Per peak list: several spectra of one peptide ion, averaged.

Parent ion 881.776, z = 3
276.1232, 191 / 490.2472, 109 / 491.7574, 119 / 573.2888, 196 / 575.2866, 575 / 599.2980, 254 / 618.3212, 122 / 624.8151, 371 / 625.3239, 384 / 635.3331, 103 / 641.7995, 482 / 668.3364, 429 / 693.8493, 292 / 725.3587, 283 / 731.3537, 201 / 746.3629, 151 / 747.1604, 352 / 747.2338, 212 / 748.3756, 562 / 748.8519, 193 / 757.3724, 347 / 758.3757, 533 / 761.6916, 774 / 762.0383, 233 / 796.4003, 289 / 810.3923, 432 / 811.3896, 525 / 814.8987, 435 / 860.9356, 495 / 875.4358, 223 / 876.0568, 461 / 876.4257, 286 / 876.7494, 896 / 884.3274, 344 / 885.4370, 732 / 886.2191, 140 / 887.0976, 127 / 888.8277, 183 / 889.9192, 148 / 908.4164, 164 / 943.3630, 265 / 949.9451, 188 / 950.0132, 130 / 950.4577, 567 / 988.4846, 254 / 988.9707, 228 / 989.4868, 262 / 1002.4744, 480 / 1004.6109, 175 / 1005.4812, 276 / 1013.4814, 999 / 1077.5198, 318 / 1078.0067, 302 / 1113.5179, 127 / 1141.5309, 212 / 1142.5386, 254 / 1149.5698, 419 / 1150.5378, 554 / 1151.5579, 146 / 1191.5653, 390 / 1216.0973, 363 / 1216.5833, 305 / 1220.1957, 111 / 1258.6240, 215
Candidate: TLFQQQQQQQHVPQQQAPTHSR
Estimated probability: 99%
Competing matches: none found
Formula: C112H175N39O36
Monoisotopic mass: 2642.3062 Da
Explained intensity: 46%
Backbone bonds with an ion: 14 of 21
Residues whose order the peaks leave open: T1-L2, P13-Q15, A17-H20, S21-R22
Peak assignments:
- 668.3364: y6
- 796.4003: y7
- 1149.5698: y10
- 575.2866: y10++
- 624.8151: y11++
- 757.3724: y13++
- 885.4370: y15++
- 1013.4814: y17++
- 1077.5198: y18++
- 1141.5309: y19++
- 810.3923: y20+++
- 490.2472: b4
- 618.3212: b5
- 746.3629: b6
- 1002.4744: b8
- 1258.6240: b10
- 988.4846: b16++
- 1191.5653: b20++
- 748.3756: y13-H2O++
- 748.8519: y13-NH3++
- 876.4257: y15-H2O++
- 1113.5179: b9-NH3
- 876.0568: precursor-NH3+++
- 625.3239: y11++ M+1
- 988.9707: b16++ M+1
- 989.4868: b16++ M+2
- 1078.0067: y18++ M+1

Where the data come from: The sample originates from Zea mays. Which fragmentation method? CID.